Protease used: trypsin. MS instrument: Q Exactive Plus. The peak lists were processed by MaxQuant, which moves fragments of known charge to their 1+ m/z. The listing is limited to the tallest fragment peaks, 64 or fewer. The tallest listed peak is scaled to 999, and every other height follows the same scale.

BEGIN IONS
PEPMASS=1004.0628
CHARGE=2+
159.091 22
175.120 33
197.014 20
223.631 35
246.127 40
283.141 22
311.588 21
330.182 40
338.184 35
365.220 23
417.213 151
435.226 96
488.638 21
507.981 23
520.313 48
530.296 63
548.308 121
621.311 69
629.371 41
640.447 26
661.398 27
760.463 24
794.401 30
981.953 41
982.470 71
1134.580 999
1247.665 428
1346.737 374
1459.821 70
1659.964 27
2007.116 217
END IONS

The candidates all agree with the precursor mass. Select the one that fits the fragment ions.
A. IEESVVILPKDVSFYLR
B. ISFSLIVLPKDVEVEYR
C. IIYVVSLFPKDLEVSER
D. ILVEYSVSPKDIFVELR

Option B, ISFSLIVLPKDVEVEYR. Matching the b and y ions to the spectrum gives 1 for A, 11 for B, 1 for C and 1 for D.

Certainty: 99%
Interpreted peaks: 175.120 -> y1, 330.182 -> b3-H2O, 338.184 -> y2, 417.213 -> b4-H2O, 435.226 -> b4, 520.313 -> a5, 530.296 -> b5-H2O, 548.308 -> b5, 661.398 -> b6, 760.463 -> b7, 794.401 -> y6, 1134.580 -> y9, 1247.665 -> y10, 1346.737 -> y11, 1459.821 -> y12, 2007.116 -> precursor